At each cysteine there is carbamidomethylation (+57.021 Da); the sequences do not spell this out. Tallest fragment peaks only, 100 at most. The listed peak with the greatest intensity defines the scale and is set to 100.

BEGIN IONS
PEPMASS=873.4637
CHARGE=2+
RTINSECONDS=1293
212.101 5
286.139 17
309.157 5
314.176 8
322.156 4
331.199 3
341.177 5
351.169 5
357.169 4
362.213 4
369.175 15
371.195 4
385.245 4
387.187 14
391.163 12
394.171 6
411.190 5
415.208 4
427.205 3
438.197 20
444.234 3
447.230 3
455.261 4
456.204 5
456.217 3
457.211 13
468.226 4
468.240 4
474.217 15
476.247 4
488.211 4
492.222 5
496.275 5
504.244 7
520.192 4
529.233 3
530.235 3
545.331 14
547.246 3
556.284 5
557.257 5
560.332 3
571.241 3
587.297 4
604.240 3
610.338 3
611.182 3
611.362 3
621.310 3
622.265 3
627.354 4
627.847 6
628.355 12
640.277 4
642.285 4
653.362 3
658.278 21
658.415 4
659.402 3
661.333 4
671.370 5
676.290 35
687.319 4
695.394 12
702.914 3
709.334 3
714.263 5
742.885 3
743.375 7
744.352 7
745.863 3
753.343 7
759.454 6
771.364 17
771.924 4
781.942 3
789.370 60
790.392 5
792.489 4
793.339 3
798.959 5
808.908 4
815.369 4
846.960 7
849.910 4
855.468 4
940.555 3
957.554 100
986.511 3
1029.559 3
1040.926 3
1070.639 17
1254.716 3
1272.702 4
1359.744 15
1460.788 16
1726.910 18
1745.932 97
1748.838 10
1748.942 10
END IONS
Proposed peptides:
1. EGVTSW(+15.99)LPTTLTLSPK | 90%
Calculated monoisotopic mass: 1744.9247 Da
Precursor error: -6.8 ppm
Share of listed intensity explained: 59%
Backbone bonds with an ion: 9 of 15
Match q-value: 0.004
Source protein: N-acetylglucosamine-6-phosphate deacetylase (Amuc_0948, B2UQP5)
Position in protein: 88-103
Neutral mass: 1744.913 Da
Residues whose order the peaks leave open: E1-V3, P8-T9, T12-L13, S14-K16
Assignments: 957.554: y9, 1745.932: precursor, 789.370: b7, 676.290: b6, 658.278: b6-H2O, 1070.639: y10, 286.139: b3, 771.364: b7-H2O, 1460.788: y13, 474.217: b5, 369.175: b4-H2O, 1359.744: y12, 545.331: y5, 387.187: b4, 628.355: y11-NH3 2+, 314.176: y3-NH3, 504.244: internal-TSW(+15.99)L, 627.847: y11-H2O 2+, 759.454: y7, 671.370: y12-H2O 2+, 456.204: b5-H2O, 658.415: y6, 1272.702: y11, 771.924: y14-NH3 2+, 331.199: y3, 1254.716: y11-H2O

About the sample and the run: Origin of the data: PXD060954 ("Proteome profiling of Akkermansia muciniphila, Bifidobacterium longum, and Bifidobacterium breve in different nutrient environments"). Material from Akkermansia muciniphila ATCC BAA-835 was analysed. Sample details: strain: ATCC BAA-835; treatment: monoculture; medium: BHI base medium; material: cell pellet; time: 24 h. The protein sample was treated with trypsin for digestion. The peptides were measured on timsTOF Pro.